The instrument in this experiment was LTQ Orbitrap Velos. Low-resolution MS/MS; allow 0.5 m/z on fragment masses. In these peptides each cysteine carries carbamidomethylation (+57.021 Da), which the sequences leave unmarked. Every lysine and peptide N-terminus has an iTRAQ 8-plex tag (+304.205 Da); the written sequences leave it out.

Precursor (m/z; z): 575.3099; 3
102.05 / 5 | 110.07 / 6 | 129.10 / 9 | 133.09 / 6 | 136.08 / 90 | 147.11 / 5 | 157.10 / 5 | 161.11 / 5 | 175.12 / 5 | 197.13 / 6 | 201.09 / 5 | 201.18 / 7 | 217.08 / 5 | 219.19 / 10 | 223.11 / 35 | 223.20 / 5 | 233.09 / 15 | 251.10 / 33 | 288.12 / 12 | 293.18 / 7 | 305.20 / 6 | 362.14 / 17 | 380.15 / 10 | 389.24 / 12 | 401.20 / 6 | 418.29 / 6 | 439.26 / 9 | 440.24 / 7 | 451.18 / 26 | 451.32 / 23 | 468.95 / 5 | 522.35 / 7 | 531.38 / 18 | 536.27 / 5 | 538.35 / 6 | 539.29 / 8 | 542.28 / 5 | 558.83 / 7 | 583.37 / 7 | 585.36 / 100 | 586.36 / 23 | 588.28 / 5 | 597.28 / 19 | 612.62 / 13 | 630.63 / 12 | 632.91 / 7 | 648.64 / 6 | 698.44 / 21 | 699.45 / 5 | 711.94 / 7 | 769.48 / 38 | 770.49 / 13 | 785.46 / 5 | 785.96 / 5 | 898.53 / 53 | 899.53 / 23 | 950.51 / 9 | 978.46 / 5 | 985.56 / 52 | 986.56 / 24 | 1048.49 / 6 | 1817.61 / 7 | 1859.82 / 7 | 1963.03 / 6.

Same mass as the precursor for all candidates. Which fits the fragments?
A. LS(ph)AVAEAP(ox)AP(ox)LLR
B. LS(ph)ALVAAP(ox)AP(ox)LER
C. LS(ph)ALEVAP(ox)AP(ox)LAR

LS(ph)AVAEAP(ox)AP(ox)LLR, listed as A. Matches (b and y ions) = 10 for A, 5 for B and 5 for C.

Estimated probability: 0.99
Identified fragments:
- y1-H2O, 157.10
- y1, 175.12
- y3^2+, 201.18
- y2, 288.12
- y3, 401.20
- b1, 418.29
- y5 or b2, 585.36
- b9-H2O^2+ or b9-NH3^2+, 597.28
- y6, 698.44
- y6 13C, 699.45
- y7, 769.48
- y7 13C, 770.49
- y8, 898.53
- y8 13C, 899.53